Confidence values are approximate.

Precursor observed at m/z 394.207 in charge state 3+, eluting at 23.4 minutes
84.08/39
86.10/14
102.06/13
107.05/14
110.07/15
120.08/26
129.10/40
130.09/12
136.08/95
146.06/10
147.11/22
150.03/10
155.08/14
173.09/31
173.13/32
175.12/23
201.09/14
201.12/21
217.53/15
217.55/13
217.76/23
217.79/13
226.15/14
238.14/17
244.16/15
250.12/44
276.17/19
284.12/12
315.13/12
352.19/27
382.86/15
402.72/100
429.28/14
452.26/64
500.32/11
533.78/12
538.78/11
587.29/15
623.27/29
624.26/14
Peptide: NYVTVESGRR
How sure: 99%
Other candidates: nothing close
Mods: none; Theoretical neutral mass: 1179.5996 Da; Explained intensity: 48%; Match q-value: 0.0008; Order taken from the database: V5-E6, S7-R9
Peak assignments:
84.08/39 <unassigned>
86.10/14 <unassigned>
102.06/13 <Imm-E>
107.05/14 <unassigned>
110.07/15 <unassigned>
120.08/26 <unassigned>
129.10/40 <unassigned>
130.09/12 <unassigned>
136.08/95 <Imm-Y>
146.06/10 <unassigned>
147.11/22 <unassigned>
150.03/10 <unassigned>
155.08/14 <unassigned>
173.09/31 <unassigned>
173.13/32 <internal VT-CO>
175.12/23 <y1+>
201.09/14 <unassigned>
201.12/21 <internal VT>
217.53/15 <unassigned>
217.55/13 <unassigned>
217.76/23 <unassigned>
217.79/13 <unassigned>
226.15/14 <unassigned>
238.14/17 <y4++>
244.16/15 <unassigned>
250.12/44 <a2+>
276.17/19 <unassigned>
284.12/12 <unassigned>
315.13/12 <unassigned>
352.19/27 <y6++>
382.86/15 <unassigned>
402.72/100 <y7++>
429.28/14 <unassigned>
452.26/64 <y8++>
500.32/11 <unassigned>
533.78/12 <y9++>
538.78/11 <unassigned>
587.29/15 <y5-NH3+>
623.27/29 <unassigned>
624.26/14 <unassigned>

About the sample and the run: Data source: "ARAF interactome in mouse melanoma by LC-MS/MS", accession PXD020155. Taxonomy: Mus musculus. enzyme=trypsin. Mass spectrometer Q Exactive HF-X, fragmentation HCD.